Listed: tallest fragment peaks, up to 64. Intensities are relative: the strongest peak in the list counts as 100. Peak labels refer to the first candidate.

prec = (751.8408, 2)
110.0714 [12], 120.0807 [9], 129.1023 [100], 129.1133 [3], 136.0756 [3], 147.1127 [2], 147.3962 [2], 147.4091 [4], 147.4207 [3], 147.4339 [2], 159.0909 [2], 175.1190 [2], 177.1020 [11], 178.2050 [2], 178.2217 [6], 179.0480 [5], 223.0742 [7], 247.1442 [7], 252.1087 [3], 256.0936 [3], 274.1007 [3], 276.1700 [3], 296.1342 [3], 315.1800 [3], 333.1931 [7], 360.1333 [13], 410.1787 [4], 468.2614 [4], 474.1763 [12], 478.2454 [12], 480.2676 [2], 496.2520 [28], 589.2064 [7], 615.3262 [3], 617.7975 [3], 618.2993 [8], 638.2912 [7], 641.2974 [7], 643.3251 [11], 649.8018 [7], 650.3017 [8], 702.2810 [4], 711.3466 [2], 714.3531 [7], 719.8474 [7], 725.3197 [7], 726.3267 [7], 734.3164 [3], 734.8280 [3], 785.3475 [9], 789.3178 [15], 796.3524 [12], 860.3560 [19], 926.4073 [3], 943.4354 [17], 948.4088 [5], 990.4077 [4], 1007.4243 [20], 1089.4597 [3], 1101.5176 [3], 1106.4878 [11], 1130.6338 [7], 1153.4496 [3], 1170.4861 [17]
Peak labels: y2 +M[Oxidation]G (223.0742), y3 +H (360.1333), y4 +N (474.1763), y5 +D (589.2064), y6 +L (702.2810), y7 +S (789.3178), y8 +A (860.3560), y9 +F (1007.4243), y10 +Y (1170.4861), y11^2 +K (649.8018), b3 +GFK (333.1931), b4 +Y (496.2520), b5 +F (643.3251), b6 +A (714.3531), y3-CH4SO (296.1342), y4-CH4SO (410.1787), y6-CH4SO (638.2912), y7-CH4SO (725.3197), y8-CH4SO (796.3524), y9-CH4SO (943.4354), y9-NH3 (990.4077), y10-CH4SO (1106.4878), y10-NH3 (1153.4496), y11-CH4SO^2 (617.7975), b3-H2O (315.1800), b4-H2O (478.2454), a2 (177.1020), a4 (468.2614), a5 (615.3262), prec-CH4SO^2 (719.8474), int. NH (252.1087), int. FK (276.1700), imm. H (110.0714), imm. F (120.0807), imm. Y (136.0756), y11^2 iso1 (650.3017)
Top hit: GFKYFASLDNHM[Oxidation]G
Est. probability: 99%
Modified residues: oxidation on M12
Formula: C68H95N17O20S
Measured neutral mass: 1501.667 Da
Peptide ends: one end was not made by the enzyme
Stretches of unproven order: G1-F2, M12-G13

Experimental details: Recorded for this sample: run type: standard; material: synthetic tryptic peptide pool. Note that the data were acquired on Orbitrap Fusion ETD with HCD fragmentation. Material: synthetic peptides.